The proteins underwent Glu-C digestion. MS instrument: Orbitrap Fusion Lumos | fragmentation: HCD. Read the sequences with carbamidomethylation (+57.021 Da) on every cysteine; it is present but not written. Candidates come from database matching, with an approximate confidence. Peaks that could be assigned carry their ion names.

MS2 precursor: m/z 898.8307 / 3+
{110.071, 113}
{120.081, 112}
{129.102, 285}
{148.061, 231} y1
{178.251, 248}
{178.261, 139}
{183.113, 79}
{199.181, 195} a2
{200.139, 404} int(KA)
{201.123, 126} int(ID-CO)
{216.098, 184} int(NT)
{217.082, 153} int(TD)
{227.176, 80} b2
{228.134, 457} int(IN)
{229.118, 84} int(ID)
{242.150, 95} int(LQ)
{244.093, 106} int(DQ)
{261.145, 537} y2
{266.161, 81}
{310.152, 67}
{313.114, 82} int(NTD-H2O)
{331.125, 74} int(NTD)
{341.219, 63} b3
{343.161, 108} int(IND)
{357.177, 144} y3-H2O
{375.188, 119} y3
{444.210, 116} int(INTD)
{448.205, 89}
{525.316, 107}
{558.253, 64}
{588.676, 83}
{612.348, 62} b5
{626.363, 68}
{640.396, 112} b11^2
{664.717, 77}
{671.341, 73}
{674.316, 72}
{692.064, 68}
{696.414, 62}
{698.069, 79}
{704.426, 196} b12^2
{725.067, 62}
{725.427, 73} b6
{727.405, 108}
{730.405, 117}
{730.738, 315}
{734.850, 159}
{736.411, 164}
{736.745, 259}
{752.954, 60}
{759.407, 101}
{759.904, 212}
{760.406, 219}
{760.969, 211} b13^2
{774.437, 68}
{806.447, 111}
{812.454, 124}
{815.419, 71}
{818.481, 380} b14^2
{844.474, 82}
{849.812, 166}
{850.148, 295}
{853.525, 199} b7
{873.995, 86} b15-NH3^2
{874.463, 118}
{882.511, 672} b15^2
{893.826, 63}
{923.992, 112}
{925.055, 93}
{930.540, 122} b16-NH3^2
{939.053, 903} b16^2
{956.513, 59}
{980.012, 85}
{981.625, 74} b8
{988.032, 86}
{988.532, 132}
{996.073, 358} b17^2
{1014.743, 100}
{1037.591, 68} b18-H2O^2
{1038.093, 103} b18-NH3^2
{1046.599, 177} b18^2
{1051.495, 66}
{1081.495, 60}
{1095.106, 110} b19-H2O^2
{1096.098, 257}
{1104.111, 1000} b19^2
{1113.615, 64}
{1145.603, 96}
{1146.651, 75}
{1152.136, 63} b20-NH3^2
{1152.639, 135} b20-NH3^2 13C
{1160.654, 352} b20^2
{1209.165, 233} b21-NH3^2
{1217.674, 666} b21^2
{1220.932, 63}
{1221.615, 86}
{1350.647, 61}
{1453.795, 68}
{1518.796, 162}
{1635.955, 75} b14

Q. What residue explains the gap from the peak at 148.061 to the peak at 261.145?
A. A difference of 113.084 is observed; it matches leucine or isoleucine (L/I), residue mass 113.084.

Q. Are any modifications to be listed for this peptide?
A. No modification to report.

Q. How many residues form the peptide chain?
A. The peptide has 23 residues.

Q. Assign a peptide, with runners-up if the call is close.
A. LINDRLKKANLQIDQINTDLNLE
P(correct): 99%
Next best: -

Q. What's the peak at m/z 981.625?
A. The m/z 981.625 peak is b8, meaning the first 8 residues (LINDRLKK), charge 1+.

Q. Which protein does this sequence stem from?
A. Myosin-9 (MYH9, P35579), residues 1747 to 1769.